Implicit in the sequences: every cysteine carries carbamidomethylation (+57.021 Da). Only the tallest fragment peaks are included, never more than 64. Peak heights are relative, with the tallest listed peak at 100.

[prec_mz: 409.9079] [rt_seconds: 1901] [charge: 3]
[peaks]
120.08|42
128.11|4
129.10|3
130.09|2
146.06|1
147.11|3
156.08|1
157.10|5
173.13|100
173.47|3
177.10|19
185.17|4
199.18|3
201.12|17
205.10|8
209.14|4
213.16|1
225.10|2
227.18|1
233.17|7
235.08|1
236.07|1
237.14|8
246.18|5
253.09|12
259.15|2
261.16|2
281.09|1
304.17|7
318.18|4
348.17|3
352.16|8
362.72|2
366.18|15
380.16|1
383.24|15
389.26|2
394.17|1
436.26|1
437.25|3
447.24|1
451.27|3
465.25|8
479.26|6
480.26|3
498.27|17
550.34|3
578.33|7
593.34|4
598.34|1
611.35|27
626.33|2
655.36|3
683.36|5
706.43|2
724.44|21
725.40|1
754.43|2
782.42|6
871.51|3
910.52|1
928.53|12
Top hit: SLVGFLIDHVK [99%]
Precursor error: -0.4 ppm | Share of listed intensity explained: 87% | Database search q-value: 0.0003 | Stretches of unproven order: S1-L2
Identified fragments: [(120.08, "imm F"), (129.10, "y1-H2O"), (130.09, "y1-NH3"), (147.11, "y1"), (157.10, "VG internal"), (173.13, "a2"), (177.10, "GF-CO internal"), (185.17, "LV-CO internal"), (199.18, "LI-CO internal"), (201.12, "b2"), (205.10, "GF internal"), (209.14, "HV-CO internal"), (213.16, "LV internal"), (225.10, "DH-CO internal"), (227.18, "LI internal"), (233.17, "FL-CO internal"), (237.14, "HV internal"), (246.18, "y2"), (253.09, "DH internal"), (261.16, "FL internal"), (304.17, "VGF internal"), (318.18, "GFL internal"), (352.16, "DHV internal"), (362.72, "y6(2+)"), (366.18, "IDH internal"), (383.24, "y3"), (436.26, "y7(2+)"), (465.25, "IDHV internal"), (479.26, "LIDH internal"), (480.26, "y4-H2O"), (498.27, "y4"), (593.34, "y5-H2O"), (611.35, "y5"), (706.43, "y6-H2O"), (724.44, "y6"), (871.51, "y7"), (910.52, "y8-H2O"), (928.53, "y8")]

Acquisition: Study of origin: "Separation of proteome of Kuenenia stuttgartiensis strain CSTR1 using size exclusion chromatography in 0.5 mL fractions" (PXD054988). The biological material was derived from Candidatus Kuenenia stuttgartensis. Conditions of this sample: run type: fraction series; strain: CSTR1; material: cell extract; extract: size exclusion fraction F3 (0.5 mL); fraction: F3. Proteolysis: trypsin. Instrument = Orbitrap Fusion; fragmentation = HCD.